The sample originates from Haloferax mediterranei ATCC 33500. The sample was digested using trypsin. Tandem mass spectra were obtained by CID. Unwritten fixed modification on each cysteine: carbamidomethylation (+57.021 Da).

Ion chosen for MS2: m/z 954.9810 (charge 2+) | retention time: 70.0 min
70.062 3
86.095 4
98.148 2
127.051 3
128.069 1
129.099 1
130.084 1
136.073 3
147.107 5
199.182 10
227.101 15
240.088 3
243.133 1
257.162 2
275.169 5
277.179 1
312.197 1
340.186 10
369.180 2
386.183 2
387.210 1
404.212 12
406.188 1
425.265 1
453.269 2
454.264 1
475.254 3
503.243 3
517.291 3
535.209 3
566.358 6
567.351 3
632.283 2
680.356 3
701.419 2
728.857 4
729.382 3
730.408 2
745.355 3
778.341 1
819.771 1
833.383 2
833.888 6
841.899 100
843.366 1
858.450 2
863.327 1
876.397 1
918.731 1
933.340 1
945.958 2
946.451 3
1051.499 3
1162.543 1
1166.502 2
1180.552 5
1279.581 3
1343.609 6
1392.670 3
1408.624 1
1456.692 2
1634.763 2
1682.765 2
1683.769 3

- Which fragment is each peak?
  275.169 -> y2; 404.212 -> y3; 517.291 -> y4; 680.356 -> y5; 1051.499 -> y8; 1180.552 -> y9; 1343.609 -> y10; 1456.692 -> y11; 728.857 -> y11++; 1682.765 -> y13; 841.899 -> y13++; 453.269 -> b4; 566.358 -> b5; 858.450 -> b7; 1392.670 -> b11; 1634.763 -> b13; 130.084 -> y1-NH3; 257.162 -> y2-H2O; 1162.543 -> y9-H2O; 833.383 -> y13-NH3++; 199.182 -> a2; 946.451 -> parent-NH3++; 227.101 -> int PE; 243.133 -> int EL; 340.186 -> int LPE; 535.209 -> int YENQ; 86.095 -> imm(L/I); 136.073 -> imm(Y); 1683.769 -> y13 M+1

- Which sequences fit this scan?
  1) LLPELYENQEYIEQK 99%

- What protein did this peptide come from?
  A-type ATP synthase subunit D (atpD, I3R1D4), residues 173 to 187.